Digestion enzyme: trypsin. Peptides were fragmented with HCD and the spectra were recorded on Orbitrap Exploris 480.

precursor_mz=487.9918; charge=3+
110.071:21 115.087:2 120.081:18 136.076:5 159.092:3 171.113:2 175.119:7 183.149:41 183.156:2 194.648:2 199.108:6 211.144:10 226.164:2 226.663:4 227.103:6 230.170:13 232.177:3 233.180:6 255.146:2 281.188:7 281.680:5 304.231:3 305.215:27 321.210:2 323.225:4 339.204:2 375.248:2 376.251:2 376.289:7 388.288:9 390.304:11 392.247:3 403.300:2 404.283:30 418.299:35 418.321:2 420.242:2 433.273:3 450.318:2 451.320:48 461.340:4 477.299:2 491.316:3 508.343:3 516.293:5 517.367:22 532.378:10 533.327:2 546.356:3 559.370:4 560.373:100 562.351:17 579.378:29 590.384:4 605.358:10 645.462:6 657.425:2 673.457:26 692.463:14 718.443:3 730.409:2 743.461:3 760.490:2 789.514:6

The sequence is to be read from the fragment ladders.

The neutral mass of the precursor (m/z 487.9918, 3+) is 1460.954 Da.

Starting from water plus a proton (19.018), the y series reads from the C-terminus:
y1 451.320: +432.302 = K(+304.21)
y2 579.378: +128.058 = Q
y3 692.463: +113.085 = L/I
y4 789.514: +97.051 = P
Delta (MH+ - last y): 672.45 = an unassigned stretch

b ladder from the N-terminus, baseline proton = 1.007:
b1 418.299: +417.292 = L/I with the terminal +304.21
b3 560.373: +142.074 = maybe A + A
b4 673.457: +113.084 = L/I

Putting the steps together: (+304.21)-L[142.074]LPLQK(+304.21). This is not a full sequence. Any L could be I.

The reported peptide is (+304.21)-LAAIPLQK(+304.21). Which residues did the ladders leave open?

- AA: calculated 142.074, observed 142.074
Whole peptide: calculated 1460.958 Da, measured 1460.954.

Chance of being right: 99%
Marked peaks: 560.373 [b3], 451.320 [y1], 183.149 [int. IP-28], 418.299 [b1], 579.378 [y2], 305.215 [whole tag], 673.457 [b4], 562.351 [y2-17], 692.463 [y3], 390.304 [a1], 211.144 [int. IP], 532.378 [a3], 645.462 [a4], 789.514 [y4], 281.680 [y2-17^2], 461.340 [a2], 339.204 [int. PLQ], 226.164 [y1^2]